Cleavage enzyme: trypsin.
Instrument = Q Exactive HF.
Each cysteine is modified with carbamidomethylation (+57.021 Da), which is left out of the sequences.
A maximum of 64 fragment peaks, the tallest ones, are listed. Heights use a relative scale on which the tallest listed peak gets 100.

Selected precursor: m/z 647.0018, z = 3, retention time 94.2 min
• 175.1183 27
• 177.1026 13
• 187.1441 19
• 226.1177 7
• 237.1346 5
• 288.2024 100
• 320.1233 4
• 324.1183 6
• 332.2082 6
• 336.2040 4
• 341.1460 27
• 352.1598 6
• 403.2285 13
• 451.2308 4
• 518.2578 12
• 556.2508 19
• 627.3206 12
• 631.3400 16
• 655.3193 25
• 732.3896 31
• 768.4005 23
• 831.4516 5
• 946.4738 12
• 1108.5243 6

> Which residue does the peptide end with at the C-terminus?
Arginine, written R.

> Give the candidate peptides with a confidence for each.
GFDVHVLPQDVTIDDIR
Confidence: 99%

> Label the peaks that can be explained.
175.12 y(1), 177.10 a(2), 226.12 internal-PQ, 237.13 internal-VH, 288.20 y(2), 320.12 b(3), 336.20 internal-VHV, 341.15 internal-PQD, 352.16 internal-DVH, 403.23 y(3), 451.23 internal-DVHV, 518.26 y(4), 556.25 b(5), 627.32 a(6), 631.34 y(5), 655.32 b(6), 732.39 y(6), 768.40 b(7), 831.45 y(7), 946.47 y(8)

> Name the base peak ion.
The peak at m/z 288.2024 comes from y(2), that is, the last 2 residues (IR), charge 1+.